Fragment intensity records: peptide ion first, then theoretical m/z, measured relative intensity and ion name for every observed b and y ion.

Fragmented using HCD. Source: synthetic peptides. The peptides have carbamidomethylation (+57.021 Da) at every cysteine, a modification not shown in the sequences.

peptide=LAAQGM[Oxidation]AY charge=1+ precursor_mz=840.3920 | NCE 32
> [182.081 8] "y1"
> [185.128 100] "b2"
> [253.118 28] "y2"
> [256.166 48] "b3"
> [384.224 25] "b4"
> [400.154 46] "y3"
> [441.246 19] "b5"
> [457.175 37] "y4"
> [585.234 27] "y5"
> [588.281 24] "b6"
> [656.271 25] "y6"
> [659.318 19] "b7"
> [727.308 5] "y7"

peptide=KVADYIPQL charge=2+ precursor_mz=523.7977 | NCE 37
> [132.102 37] "y1"
> [228.171 5] "b2"
> [260.160 27] "y2"
> [299.208 18] "b3"
> [357.213 97] "y3"
> [414.235 35] "b4"
> [470.297 3] "y4"
> [577.298 66] "b5"
> [690.382 100] "b6"
> [787.435 5] "b7"
> [915.493 5] "b8"

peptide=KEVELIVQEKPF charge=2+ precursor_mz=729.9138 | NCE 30
> [166.086 3] "y1"
> [258.145 10] "b2"
> [263.139 100] "y2"
> [357.213 7] "b3"
> [391.234 10] "y3"
> [486.256 5] "b4"
> [520.277 4] "y4"
> [599.340 13] "b5"
> [647.374 6] "b11(2+)"
> [648.335 5] "y5"
> [712.424 24] "b6"
> [747.404 10] "y6"
> [811.492 18] "b7"
> [860.488 6] "y7"
> [939.551 10] "b8"
> [973.572 4] "y8"
> [1068.594 14] "b9"
> [1102.614 4] "y9"
> [1196.688 15] "b10"
> [1201.683 6] "y10"
> [1330.725 3] "y11"

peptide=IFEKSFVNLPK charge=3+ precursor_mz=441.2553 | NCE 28
> [147.113 6] "y1"
> [244.166 42] "y2"
> [261.160 6] "b2"
> [357.250 7] "y3"
> [466.782 26] "y8(2+)"
> [471.293 14] "y4"
> [531.303 19] "y9(2+)"
> [570.361 10] "y5"
> [604.837 100] "y10(2+)"
> [605.329 59] "b5"
> [717.429 11] "y6"
> [752.398 4] "b6"
> [804.461 43] "y7"
> [932.556 15] "y8"
> [965.509 8] "b8"

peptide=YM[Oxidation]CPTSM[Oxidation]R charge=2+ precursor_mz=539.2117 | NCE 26
> [175.119 2] "y1"
> [304.147 1] "y5(2+)"
> [311.106 49] "b2"
> [322.154 1] "y2"
> [384.162 14] "y6(2+)"
> [409.186 4] "y3"
> [457.680 20] "y7(2+)"
> [471.137 23] "b3"
> [510.234 3] "y4"
> [607.287 68] "y5"
> [767.317 100] "y6"
> [914.353 3] "y7"

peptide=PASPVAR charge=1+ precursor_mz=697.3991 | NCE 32
> [169.097 9] "b2"
> [175.119 100] "y1"
> [246.156 11] "y2"
> [256.129 43] "b3"
> [442.277 29] "y4"
> [452.250 25] "b5"
> [523.287 32] "b6"
> [529.309 8] "y5"

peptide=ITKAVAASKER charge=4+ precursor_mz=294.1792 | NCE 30
> [175.119 34] "y1"
> [260.148 21] "y4(2+)"
> [295.666 26] "y5(2+)"
> [304.162 41] "y2"
> [331.185 35] "y6(2+)"
> [380.719 12] "y7(2+)"
> [416.238 24] "y8(2+)"
> [432.257 27] "y3"
> [480.285 8] "y9(2+)"
> [519.289 70] "y4"
> [590.326 50] "y5"
> [661.363 100] "y6"
> [760.431 10] "y7"
> [831.468 5] "y8"

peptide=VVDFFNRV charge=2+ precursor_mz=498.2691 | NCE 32
> [199.144 16] "b2"
> [274.187 1] "y2"
> [314.171 7] "b3"
> [388.230 5] "y3"
> [535.299 15] "y4"
> [682.367 33] "y5"
> [797.394 100] "y6"
> [896.462 17] "y7"

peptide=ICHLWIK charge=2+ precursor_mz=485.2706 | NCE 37
> [147.113 50] "y1"
> [260.197 25] "y2"
> [274.122 6] "b2"
> [348.713 14] "y5(2+)"
> [355.676 4] "b5(2+)"
> [411.181 100] "b3"
> [428.729 12] "y6(2+)"
> [446.276 40] "y3"
> [524.265 23] "b4"
> [559.360 23] "y4"
> [696.419 18] "y5"
> [710.344 19] "b5"
> [823.428 1] "b6"
> [856.450 15] "y6"